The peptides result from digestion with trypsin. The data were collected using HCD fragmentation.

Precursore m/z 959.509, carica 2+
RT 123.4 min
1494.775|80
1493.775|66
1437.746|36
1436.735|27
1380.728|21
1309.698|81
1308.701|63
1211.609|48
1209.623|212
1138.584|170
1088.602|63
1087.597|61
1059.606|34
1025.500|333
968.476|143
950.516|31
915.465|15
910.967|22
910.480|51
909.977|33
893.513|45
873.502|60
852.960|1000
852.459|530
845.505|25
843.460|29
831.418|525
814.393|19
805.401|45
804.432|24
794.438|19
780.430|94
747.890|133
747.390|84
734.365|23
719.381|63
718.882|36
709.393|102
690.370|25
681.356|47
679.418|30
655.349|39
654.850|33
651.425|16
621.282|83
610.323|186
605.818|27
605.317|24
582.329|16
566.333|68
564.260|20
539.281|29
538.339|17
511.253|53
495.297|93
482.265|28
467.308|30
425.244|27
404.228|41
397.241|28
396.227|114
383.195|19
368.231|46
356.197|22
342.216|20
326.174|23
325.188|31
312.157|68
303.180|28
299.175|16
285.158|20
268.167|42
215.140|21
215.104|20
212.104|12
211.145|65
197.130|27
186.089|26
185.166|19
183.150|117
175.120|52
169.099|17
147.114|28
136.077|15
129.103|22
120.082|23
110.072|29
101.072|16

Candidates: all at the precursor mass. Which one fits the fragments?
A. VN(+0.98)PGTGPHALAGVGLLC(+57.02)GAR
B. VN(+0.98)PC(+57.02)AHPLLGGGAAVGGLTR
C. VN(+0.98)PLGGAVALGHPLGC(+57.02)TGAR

Candidate C. Matched ions (b and y): 6 for A, 5 for B and 30 for C.

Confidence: 0.99
Annotated peaks: {"y1": 175.120, "y3": 303.180, "y4": 404.228, "y5": 564.260, "y6": 621.282, "y7": 734.365, "y8": 831.418, "y9": 968.476, "y10": 1025.500, "y11": 1138.584, "y12": 1209.623, "y12++": 605.317, "y13": 1308.701, "y13++": 654.850, "y14++": 690.370, "y15++": 718.882, "y16": 1493.775, "y16++": 747.390, "y18++": 852.459, "y19++": 909.977, "b2": 215.104, "b3": 312.157, "b4": 425.244, "b5": 482.265, "b6": 539.281, "b7": 610.323, "b8": 709.393, "b9": 780.430, "b10": 893.513, "b12": 1087.597, "y8-NH3": 814.393, "y14-H2O++": 681.356, "y18-H2O++": 843.460, "a7": 582.329, "a12": 1059.606, "PL-CO internal": 183.150, "GGA internal": 186.089, "PL internal": 211.145, "PLG internal": 268.167, "GGAV internal": 285.158, "LGGA internal": 299.175, "PLGG internal": 325.188, "N(+0.98)PL internal": 326.174, "N(+0.98)PLG internal": 383.195, "PLGGA internal": 396.227, "PLGGAV internal": 495.297, "immonium H": 110.072, "y12++ isotope": 605.818, "y13++ isotope": 655.349, "y15++ isotope": 719.381, "y16++ isotope": 747.890, "y18++ isotope": 852.960, "y19++ isotope": 910.480, "b12 isotope": 1088.602, "y13 isotope": 1309.698, "y16 isotope": 1494.775}